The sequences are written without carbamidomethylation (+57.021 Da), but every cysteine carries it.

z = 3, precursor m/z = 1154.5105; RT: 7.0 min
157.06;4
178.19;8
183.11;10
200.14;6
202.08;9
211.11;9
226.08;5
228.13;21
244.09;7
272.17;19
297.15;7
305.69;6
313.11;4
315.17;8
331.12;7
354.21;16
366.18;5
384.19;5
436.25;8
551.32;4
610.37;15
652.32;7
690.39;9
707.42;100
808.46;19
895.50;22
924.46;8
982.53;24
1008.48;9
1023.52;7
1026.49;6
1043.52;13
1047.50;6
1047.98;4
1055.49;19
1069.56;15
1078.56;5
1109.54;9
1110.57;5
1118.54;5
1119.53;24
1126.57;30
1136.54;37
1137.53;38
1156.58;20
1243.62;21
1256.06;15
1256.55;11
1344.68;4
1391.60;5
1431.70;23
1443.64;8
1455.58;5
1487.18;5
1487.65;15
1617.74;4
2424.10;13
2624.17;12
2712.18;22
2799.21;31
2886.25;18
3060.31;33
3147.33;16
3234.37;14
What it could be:
1. LNSSSSSSSNSSNEREDFDSTSSSSSTPPLQPR	99%
Formula: C136H217N43O63 | Calculated monoisotopic mass: 3460.5098 Da | Backbone bonds with an ion: 20 of 32 | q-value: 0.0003 | Residues whose order the peaks leave open: L1-N2, S9-N10, S12-E14, R15-D19, P29-Q31, P32-R33
Fragment matches: 200.14 -> a2, 202.08 -> internal NS, 211.11 -> b2-17, 226.08 -> internal NE-18, 228.13 -> b2, 244.09 -> internal NE, 272.17 -> y2, 297.15 -> b3-18, 305.69 -> y5^2, 313.11 -> internal SNE-18, 315.17 -> b3, 331.12 -> internal SNE, 354.21 -> y6^2, 384.19 -> b4-18, 436.25 -> internal PPLQ, 610.37 -> y5, 690.39 -> y6-17, 707.42 -> y6, 808.46 -> y7, 895.50 -> y8, 982.53 -> y9, 1047.50 -> y19^2, 1069.56 -> y10, 1156.58 -> y11, 1243.62 -> y12, 1256.06 -> y23^2, 1344.68 -> y13, 1391.60 -> y26-17^2, 1431.70 -> y14, 1443.64 -> y27^2, 2424.10 -> y22, 2712.18 -> y25, 2799.21 -> y26, 2886.25 -> y27, 3060.31 -> y29, 3147.33 -> y30, 3234.37 -> y31

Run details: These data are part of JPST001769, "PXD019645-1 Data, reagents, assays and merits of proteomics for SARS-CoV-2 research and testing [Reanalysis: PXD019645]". Protease used: trypsin. Mass spectrometer used: Orbitrap Fusion Lumos.